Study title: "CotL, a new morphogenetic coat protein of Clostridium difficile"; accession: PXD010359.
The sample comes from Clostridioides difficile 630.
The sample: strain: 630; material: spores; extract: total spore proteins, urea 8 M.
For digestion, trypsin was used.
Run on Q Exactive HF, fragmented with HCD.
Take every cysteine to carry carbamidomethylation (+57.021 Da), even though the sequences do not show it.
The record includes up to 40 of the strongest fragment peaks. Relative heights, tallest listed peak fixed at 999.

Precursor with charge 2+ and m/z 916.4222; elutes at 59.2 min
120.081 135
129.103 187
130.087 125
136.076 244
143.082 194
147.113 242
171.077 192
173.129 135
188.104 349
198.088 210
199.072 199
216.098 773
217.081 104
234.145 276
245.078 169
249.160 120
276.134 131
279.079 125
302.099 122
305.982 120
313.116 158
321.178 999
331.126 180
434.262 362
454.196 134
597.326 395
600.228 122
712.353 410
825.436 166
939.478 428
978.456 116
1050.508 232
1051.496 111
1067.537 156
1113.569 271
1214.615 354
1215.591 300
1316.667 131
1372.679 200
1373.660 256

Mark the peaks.
y1: 147.113
y2: 234.145
y3: 321.178
y4: 434.262
y5: 597.326
y6: 712.353
y7: 825.436
y8: 939.478
y9: 1067.537
y10: 1214.615
y12: 1372.679
b2: 216.098
b3: 331.126
y1-H2O: 129.103
y1-NH3: 130.087
y9-NH3: 1050.508
b2-H2O: 198.088
b2-NH3: 199.072
b3-H2O: 313.116
b6-H2O: 600.228
a2: 188.104
int. TD: 217.081
int. DE: 245.078
int. FQ: 276.134
int. DEG: 302.099
immonium F: 120.081
immonium Y: 136.076

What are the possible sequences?
1) NTDEGTFQNIDYISSK - 99%

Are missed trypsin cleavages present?
No missed sites.

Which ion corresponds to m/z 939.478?
At m/z 939.478 the ion is y8, which denotes the last 8 residues (NIDYISSK), charge 1+.